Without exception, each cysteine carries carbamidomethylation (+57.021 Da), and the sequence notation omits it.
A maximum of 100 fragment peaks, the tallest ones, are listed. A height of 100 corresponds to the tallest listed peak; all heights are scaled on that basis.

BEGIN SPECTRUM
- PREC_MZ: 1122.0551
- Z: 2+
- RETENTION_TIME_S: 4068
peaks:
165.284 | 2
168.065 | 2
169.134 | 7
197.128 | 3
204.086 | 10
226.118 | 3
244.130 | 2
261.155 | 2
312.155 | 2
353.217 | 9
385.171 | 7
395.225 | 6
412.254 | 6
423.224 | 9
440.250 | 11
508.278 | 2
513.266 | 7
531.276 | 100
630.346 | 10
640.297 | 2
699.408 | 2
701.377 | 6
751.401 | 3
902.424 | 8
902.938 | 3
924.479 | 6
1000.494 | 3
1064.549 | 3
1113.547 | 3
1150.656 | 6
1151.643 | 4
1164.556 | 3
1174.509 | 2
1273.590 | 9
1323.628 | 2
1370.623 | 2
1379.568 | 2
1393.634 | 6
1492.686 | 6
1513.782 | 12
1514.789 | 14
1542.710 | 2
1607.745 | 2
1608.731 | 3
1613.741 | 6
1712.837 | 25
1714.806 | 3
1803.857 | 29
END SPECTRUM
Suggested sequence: DKPVPVDVNDFCGVAVPGTEK, near certain, 99%
Elemental formula: C98H155N25O33S
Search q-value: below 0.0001
Protein: Peptidase S1 domain-containing protein (100114610, A0A7M7IQW6)
Measured neutral mass: 2242.096 Da
Peak identities: 169.134 int. PV-CO, 197.128 int. PV, 226.118 b_2-H2O, 244.130 b_2, 312.155 int. PVD, 385.171 int. PGTE, 412.254 a_4, 423.224 b_4-NH3, 440.250 b_4, 508.278 int. PVPVD, 513.266 y_5-H2O, 531.276 y_5, 630.346 y_6, 640.297 y_12^2, 701.377 y_7, 751.401 b_7, 902.424 y_17^2, 1000.494 y_19^2, 1064.549 y_20^2, 1113.547 p-NH3^2, 1164.556 y_11, 1393.634 y_13, 1492.686 y_14, 1542.710 b_14, 1607.745 y_15, 1613.741 b_15, 1712.837 b_16, 1803.857 y_17

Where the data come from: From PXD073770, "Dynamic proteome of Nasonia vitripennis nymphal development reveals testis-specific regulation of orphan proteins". This sample is of Nasonia vitripennis origin. Digest: trypsin. Data were collected on Q Exactive HF.